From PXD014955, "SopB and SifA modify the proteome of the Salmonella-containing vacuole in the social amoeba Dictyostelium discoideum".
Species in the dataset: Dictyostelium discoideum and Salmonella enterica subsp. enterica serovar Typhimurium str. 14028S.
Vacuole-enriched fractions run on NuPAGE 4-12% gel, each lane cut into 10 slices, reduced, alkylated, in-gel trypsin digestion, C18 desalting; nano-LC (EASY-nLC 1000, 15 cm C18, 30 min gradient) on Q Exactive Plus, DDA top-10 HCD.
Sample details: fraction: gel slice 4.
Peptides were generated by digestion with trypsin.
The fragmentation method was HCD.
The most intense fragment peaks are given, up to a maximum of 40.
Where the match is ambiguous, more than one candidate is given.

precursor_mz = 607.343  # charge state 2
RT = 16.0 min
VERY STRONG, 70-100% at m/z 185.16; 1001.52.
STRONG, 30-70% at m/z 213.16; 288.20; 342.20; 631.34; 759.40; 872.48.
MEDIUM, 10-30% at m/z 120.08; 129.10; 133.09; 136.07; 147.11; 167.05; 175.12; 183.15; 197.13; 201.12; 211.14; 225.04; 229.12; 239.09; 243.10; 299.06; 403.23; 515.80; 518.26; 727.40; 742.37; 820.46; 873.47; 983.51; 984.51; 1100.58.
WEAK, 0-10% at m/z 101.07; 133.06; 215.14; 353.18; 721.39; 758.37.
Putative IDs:
1) IVEIQLDDLR, 0.99
PTMs: none
Molecular formula: C53H92N14O18
Cleavages seen: 8 of 9
Species: Dictyostelium discoideum
Order taken from the database: I1-V2
Explained peaks: 101.07 -> Q immonium | 175.12 -> y1 | 185.16 -> a2 | 201.12 -> VE-CO internal | 213.16 -> b2 | 229.12 -> VE internal | 288.20 -> y2 | 342.20 -> b3 | 403.23 -> y3 | 518.26 -> y4 | 631.34 -> y5 | 742.37 -> y6-NH3 | 759.40 -> y6 | 872.48 -> y7 | 983.51 -> y8-H2O | 984.51 -> y8-H2O+i | 1001.52 -> y8